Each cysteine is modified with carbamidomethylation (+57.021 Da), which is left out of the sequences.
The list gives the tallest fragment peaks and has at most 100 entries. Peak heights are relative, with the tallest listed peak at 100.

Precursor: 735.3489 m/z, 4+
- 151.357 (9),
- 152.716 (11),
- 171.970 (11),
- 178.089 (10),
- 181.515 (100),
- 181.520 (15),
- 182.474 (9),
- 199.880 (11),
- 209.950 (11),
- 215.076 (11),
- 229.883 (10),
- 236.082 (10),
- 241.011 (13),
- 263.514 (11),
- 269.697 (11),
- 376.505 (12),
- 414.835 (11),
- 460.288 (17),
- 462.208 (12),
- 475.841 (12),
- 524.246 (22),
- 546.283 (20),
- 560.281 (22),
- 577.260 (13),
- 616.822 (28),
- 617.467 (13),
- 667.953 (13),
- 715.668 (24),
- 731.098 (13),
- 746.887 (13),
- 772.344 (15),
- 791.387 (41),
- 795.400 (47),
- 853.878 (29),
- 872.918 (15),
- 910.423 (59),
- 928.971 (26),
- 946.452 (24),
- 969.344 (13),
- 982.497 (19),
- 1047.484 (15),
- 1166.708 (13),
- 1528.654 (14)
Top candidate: RPPETATTAGHLYGEYFHDGYDALTR
Probability: 90%
Alternative assignments: n/a
Modifications: none | Monoisotopic mass: 2937.3682 Da | Bond coverage: 10 of 25 | Protein match: Uncharacterized protein (CHLRE_14g631650v5, A0A2K3CYS3) | Species: Chlamydomonas reinhardtii
Annotated peaks: 460.29 = y4; 524.25 = y9++; 560.28 = b11++; 616.82 = b12++; 731.10 = parent-NH3++++; 772.34 = y13++; 791.39 = b15++; 795.40 = y7; 853.88 = y14++; 872.92 = b16++; 910.42 = y8; 946.45 = b17++; 982.50 = b10; 1047.48 = y9

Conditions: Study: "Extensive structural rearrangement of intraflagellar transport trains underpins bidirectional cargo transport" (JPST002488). The sample comes from Chlamydomonas reinhardtii. The proteins underwent trypsin digestion. Analysis was carried out on Orbitrap Eclipse.